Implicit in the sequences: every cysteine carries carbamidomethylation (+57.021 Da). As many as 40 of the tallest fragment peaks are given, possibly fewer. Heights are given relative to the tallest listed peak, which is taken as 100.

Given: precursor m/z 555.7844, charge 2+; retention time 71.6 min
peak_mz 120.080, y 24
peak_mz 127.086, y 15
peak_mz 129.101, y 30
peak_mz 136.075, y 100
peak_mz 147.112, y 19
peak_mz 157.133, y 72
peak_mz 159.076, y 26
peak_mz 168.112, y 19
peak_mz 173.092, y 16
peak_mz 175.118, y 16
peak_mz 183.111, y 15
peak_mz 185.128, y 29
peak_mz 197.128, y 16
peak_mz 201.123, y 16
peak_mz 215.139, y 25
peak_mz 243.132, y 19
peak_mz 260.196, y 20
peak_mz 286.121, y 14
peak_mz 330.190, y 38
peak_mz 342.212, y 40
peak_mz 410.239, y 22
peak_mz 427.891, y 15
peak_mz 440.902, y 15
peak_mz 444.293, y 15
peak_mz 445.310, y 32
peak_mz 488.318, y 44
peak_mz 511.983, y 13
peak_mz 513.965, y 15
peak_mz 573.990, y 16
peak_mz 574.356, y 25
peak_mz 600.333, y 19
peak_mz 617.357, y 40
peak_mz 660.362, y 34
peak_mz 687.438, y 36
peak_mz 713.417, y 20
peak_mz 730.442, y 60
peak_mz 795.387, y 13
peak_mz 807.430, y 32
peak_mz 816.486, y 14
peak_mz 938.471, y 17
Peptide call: ATMFTDVAVR - secure
PTMs: none
Monoisotopic mass: 1109.5539 Da
Error: +0.3 ppm
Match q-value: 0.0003
Protein match: Long-chain-fatty-acid--CoA ligase FadD13 (fadD13, P9WQ37)
Measured neutral mass: 1109.554 Da
Fragment annotation:
mz,ion
175.118,y1+
444.293,y4+
660.362,y6+
807.430,y7+
938.471,y8+
173.092,b2+
286.121,b3-H2O+
120.080,immonium F

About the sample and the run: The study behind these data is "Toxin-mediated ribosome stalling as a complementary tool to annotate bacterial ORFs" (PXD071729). Sample species: Mycobacterium tuberculosis H37Rv. Digestion protease: trypsin. Tandem mass spectra were obtained on Orbitrap Eclipse.